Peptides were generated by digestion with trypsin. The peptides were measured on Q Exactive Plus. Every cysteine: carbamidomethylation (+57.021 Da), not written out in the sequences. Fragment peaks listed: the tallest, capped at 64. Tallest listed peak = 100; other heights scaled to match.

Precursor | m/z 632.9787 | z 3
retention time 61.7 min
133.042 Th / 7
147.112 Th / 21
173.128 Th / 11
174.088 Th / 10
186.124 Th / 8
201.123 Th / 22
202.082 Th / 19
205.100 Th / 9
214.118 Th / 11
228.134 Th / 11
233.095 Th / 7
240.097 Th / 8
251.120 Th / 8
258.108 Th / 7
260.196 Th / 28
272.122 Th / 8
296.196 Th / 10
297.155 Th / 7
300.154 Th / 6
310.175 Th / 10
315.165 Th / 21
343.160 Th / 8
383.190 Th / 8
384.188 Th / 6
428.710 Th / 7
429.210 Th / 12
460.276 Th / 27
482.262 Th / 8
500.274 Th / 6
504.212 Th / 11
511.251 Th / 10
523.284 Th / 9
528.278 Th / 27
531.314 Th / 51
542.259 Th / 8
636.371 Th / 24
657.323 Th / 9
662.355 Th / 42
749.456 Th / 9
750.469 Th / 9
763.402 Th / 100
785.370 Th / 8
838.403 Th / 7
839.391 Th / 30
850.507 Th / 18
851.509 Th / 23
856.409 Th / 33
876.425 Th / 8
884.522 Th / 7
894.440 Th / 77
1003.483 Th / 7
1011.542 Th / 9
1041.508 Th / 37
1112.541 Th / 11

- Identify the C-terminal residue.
  Lysine, symbol K.

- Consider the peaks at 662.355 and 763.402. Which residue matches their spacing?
  gap=101.047; residue=threonine (T); residue mass=101.048

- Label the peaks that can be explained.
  {"147.112": "y1", "173.128": "int. SI-28", "174.088": "a2", "186.124": "int. NV-28", "201.123": "int. SI", "202.082": "b2", "205.100": "int. MT-28", "214.118": "int. NV", "228.134": "int. IN", "233.095": "int. MT", "240.097": "int. EQ-18", "258.108": "int. EQ", "260.196": "y2", "272.122": "int. AAE", "297.155": "b3-18", "315.165": "b3", "343.160": "int. NVE", "429.210": "b4", "460.276": "y4", "511.251": "b5-17", "528.278": "b5", "531.314": "y5", "657.323": "b6", "662.355": "y6", "763.402": "y7", "785.370": "b7", "838.403": "b8-18", "839.391": "b8-17", "856.409": "b8", "876.425": "y8-18", "894.440": "y8", "1003.483": "b9", "1041.508": "y9", "1112.541": "y10"}

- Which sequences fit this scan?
  NSINVEQAFMTMAAEIK (99%)

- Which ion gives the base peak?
  It is y7 at m/z 763.402: the last 7 residues (TMAAEIK), charge 1+.

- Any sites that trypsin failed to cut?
  The peptide contains none.

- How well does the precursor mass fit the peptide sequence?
  Theory gives m/z 632.9780; the error is then +1.1 ppm.

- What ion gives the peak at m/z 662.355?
  It is y6 at m/z 662.355: the last 6 residues (MAAEIK), charge 1+.